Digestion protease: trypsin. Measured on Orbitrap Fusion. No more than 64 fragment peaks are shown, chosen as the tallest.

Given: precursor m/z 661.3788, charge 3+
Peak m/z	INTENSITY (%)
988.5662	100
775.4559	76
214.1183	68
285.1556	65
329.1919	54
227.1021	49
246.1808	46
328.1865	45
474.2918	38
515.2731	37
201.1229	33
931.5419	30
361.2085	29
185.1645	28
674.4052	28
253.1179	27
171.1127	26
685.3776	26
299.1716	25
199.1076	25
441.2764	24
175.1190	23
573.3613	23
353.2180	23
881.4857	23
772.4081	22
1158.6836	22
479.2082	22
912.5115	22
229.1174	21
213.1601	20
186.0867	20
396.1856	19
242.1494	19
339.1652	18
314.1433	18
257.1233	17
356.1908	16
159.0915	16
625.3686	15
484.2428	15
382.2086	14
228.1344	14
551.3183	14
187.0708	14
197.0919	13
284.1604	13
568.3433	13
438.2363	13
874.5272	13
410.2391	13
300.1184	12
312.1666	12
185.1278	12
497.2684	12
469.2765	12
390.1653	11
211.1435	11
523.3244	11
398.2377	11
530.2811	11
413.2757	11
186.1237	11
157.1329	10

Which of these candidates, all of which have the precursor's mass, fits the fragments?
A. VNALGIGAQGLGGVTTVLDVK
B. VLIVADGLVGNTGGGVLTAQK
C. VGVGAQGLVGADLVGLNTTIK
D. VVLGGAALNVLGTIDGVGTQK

A = VNALGIGAQGLGGVTTVLDVK.

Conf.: 99%
Peaks accounted for:
246.1808 → y2
361.2085 → y3
474.2918 → y4
573.3613 → y5
674.4052 → y6
775.4559 → y7
874.5272 → y8
931.5419 → y9
988.5662 → y10
1158.6836 → y12
214.1183 → b2
285.1556 → b3
398.2377 → b4
568.3433 → b6
625.3686 → b7
881.4857 → b10
329.1919 → y6-NH3 2+
197.0919 → b2-NH3
438.2363 → b5-NH3
551.3183 → b6-NH3
186.1237 → a2
157.1329 → internal-AL-CO
171.1127 → internal-LG
185.1278 → internal-AL
185.1645 → internal-VL-CO
186.0867 → internal-NA
201.1229 → internal-VT
213.1601 → internal-VL
228.1344 → internal-GIG
229.1174 → internal-LD
242.1494 → internal-ALG
257.1233 → internal-GAQ
299.1716 → internal-NAL
314.1433 → internal-GAQG
328.1865 → internal-VLD
356.1908 → internal-NALG